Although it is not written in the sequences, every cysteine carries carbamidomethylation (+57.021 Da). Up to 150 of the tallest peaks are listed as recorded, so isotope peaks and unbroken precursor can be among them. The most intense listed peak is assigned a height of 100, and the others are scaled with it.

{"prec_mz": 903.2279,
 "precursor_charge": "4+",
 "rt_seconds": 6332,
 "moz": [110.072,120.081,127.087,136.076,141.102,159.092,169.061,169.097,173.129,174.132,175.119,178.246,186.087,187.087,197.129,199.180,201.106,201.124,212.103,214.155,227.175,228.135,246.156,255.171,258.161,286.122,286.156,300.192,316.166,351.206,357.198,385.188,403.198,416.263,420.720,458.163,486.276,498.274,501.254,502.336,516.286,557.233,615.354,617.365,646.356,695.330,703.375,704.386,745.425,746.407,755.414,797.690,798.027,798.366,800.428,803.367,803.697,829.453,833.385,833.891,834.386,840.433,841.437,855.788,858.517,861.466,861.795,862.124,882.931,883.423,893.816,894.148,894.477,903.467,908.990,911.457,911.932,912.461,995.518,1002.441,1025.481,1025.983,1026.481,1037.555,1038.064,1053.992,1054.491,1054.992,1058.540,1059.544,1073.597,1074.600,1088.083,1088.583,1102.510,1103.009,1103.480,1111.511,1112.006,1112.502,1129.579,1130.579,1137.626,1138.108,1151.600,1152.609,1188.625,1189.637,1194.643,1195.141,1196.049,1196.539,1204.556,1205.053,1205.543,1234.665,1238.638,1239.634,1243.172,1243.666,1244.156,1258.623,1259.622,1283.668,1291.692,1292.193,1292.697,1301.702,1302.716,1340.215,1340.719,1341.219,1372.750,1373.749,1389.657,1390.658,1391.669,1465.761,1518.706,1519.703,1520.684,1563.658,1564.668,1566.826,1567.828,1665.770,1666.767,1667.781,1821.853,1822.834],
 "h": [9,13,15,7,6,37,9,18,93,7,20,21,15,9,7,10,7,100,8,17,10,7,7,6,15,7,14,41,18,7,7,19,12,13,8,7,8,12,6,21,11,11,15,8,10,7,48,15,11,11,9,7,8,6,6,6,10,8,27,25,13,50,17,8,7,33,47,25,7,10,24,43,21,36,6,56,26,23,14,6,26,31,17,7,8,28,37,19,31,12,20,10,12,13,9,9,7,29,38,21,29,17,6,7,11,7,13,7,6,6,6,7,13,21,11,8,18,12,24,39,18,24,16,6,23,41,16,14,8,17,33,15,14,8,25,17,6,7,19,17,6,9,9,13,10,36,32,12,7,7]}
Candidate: GQPAFSIVMPPPNVTGSLHLGHALDNTLQDILTR (prob. 0.99)
PTMs: none; Molecular formula: C160H257N45O48S; Calculated mass: 3608.8773 Da; Precursor mass error: +1.4 ppm; Matched intensity: 33%; Bonds covered: 22 of 33; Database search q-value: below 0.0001; Observed mass: 3608.882 Da
Ions assigned: 861.795 = y24^3 iso1, 894.148 = y25^3 iso1, 300.192 = int. SIV, 1292.193 = y24^2 iso1, 1243.666 = y23^2 iso1, 861.466 = y24^3, 1340.719 = y25^2 iso1, 862.124 = y24^3 iso2, 893.816 = y25^3, 1243.172 = y23^2, 1291.692 = y24^2, 894.477 = y25^3 iso2, 502.336 = y4, 1073.597 = y9, 175.119 = y1, 316.166 = int. PAF, 1340.215 = y25^2, 1292.697 = y24^2 iso2, 186.087 = b2, 258.161 = y2-18, 1341.219 = y25^2 iso2, 615.354 = int. PAFSIV, 1372.750 = y12, 1301.702 = y11, 1088.583 = y20^2 iso1, 1566.826 = y14, 120.081 = F immonium, 1188.625 = y10, 1088.083 = y20^2, 403.198 = int. PAFS, 516.286 = int. PAFSI, 745.425 = y6, 746.407 = y13-18^2, 1074.600 = y9 iso1, 1567.828 = y14 iso1, 169.061 = b2-17, 755.414 = y13^2, 110.072 = H immonium, 1038.064 = y19^2 iso1, 1234.665 = y23-17^2, 1373.749 = y12 iso1, 617.365 = y5, 1302.716 = y11 iso1, 1189.637 = y10 iso1, 858.517 = y7, 1037.555 = y19^2, 1137.626 = y21^2, 908.990 = y16^2, 800.428 = b8, 501.254 = b5, 1194.643 = y22^2, 1195.141 = y22^2 iso1

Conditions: The sample comes from Moorella thermoacetica ATCC 39073. Recorded for this sample: strain: ATCC 39073. Cleaved with trypsin. Instrument used: Orbitrap Fusion Lumos. Fragmentation used: HCD.